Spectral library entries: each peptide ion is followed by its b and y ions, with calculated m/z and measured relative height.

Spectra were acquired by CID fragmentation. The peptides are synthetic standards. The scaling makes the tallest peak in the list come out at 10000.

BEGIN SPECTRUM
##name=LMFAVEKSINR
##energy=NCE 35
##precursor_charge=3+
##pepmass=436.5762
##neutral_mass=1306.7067
(245.132 600) [b(2)]; (423.246 200) [y(7)++]
(458.764 400) [y(8)++]; (489.278 100) [y(4)]
(532.298 10000) [y(9)++]; (597.819 1100) [y(10)++]
END SPECTRUM

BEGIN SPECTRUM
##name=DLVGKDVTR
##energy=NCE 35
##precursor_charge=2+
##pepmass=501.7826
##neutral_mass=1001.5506
(175.119 300) [y(1)]; (229.118 3601) [b(2)]
(276.167 300) [y(2)]; (309.682 600) [y(5)++]
(328.187 700) [b(3)]; (338.193 1200) [y(6)++]
(375.235 2200) [y(3)]; (385.208 400) [b(4)]
(387.727 8799) [y(7)++]; (444.269 3701) [y(8)++]
(490.262 3101) [y(4)]; (513.303 200) [b(5)]
(618.357 1300) [y(5)]; (628.330 1200) [b(6)]
(675.378 10000) [y(6)]; (727.398 100) [b(7)]
(774.447 2500) [y(7)]; (828.446 100) [b(8)]
END SPECTRUM

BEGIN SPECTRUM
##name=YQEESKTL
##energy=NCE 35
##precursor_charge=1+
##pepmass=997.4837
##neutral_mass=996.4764
(292.129 800) [b(2)]; (361.245 700) [y(3)]
(421.172 1200) [b(3)]; (448.277 1000) [y(4)]
(550.214 2600) [b(4)]; (577.319 700) [y(5)]
(637.246 2700) [b(5)]; (706.362 1300) [y(6)]
(765.341 5200) [b(6)]; (866.389 10000) [b(7)]
END SPECTRUM

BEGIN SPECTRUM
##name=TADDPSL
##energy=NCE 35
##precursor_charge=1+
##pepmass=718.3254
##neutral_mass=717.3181
(219.134 300) [y(2)]; (316.187 10000) [y(3)]
(403.146 1600) [b(4)]; (431.214 1801) [y(4)]
(500.199 1400) [b(5)]; (546.241 1200) [y(5)]
(587.231 3501) [b(6)]; (617.278 200) [y(6)]
END SPECTRUM